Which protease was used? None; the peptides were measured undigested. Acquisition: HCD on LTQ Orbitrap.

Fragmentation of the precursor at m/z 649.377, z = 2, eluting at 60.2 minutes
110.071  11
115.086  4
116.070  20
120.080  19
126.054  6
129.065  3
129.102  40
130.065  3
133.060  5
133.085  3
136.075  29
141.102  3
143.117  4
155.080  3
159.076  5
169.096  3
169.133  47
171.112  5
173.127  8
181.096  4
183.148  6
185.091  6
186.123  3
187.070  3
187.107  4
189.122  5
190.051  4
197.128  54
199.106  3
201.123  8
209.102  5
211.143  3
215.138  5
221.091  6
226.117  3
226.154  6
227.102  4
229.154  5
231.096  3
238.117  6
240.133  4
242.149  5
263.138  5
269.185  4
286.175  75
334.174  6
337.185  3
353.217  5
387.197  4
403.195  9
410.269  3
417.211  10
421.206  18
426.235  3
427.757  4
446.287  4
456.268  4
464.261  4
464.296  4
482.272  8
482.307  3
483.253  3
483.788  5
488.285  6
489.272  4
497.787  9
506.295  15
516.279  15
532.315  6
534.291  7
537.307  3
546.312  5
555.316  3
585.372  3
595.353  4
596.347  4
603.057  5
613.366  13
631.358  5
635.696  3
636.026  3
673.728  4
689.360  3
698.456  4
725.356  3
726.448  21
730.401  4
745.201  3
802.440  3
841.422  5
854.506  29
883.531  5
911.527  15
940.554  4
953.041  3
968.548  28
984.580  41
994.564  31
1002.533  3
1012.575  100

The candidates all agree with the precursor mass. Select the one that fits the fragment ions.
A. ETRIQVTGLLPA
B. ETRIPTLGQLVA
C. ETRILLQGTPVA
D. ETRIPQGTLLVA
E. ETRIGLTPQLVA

C.

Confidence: 99%
Assignments:
189.12 → y2
286.18 → y3
231.10 → b2
387.20 → b3
613.37 → b5
726.45 → b6
854.51 → b7
427.76 → b7^2+
911.53 → b8
456.27 → b8^2+
1012.58 → b9
555.32 → b10^2+
171.11 → y2-H2O
426.24 → y5-H2O
482.27 → b4-H2O
483.25 → b4-NH3
595.35 → b5-H2O
994.56 → b9-H2O
497.79 → b9-H2O^2+
546.31 → b10-H2O^2+
585.37 → a5
698.46 → a6
883.53 → a8
984.58 → a9